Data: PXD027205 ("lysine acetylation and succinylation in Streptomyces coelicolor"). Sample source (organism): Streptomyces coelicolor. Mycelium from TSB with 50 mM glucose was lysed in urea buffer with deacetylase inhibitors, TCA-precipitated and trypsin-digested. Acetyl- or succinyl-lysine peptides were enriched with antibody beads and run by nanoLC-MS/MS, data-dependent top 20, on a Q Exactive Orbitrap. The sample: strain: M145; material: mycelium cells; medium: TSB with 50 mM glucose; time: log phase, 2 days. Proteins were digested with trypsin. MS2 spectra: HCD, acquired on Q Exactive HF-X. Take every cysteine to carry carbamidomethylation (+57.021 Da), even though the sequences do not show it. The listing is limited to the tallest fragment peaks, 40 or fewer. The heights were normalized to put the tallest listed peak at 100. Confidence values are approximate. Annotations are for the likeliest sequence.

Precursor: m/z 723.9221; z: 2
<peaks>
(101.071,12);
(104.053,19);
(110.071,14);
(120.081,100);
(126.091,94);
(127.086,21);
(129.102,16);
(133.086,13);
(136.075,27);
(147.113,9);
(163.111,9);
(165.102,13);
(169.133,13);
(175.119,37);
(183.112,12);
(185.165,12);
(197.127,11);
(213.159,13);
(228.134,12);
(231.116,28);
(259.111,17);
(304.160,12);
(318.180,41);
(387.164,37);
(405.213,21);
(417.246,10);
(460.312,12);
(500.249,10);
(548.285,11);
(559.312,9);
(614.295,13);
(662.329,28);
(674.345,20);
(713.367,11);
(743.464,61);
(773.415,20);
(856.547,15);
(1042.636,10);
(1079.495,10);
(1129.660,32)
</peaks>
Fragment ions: 120.08 [immonium F], 126.09 [immonium K(ac)-NH3], 129.10 [y1-H2O], 147.11 [y1], 318.18 [b2], 405.21 [b3], 460.31 [y4], 743.46 [y7], 856.55 [y8], 1042.64 [y9], 1129.66 [y10]
First choice: FK(ac)SWLPSVSLLK (0.99)
Modified residues: acetylation on K2
Formula: C71H111N15O17
Calculated monoisotopic mass: 1445.8282 Da
Precursor error: +1.0 ppm
Matched intensity: 46%
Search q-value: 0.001
From protein: Fructokinase (SCO1957, Q9Z508)
Location: 172-183
Order taken from the database: F1-K2, P6-V8, S9-L11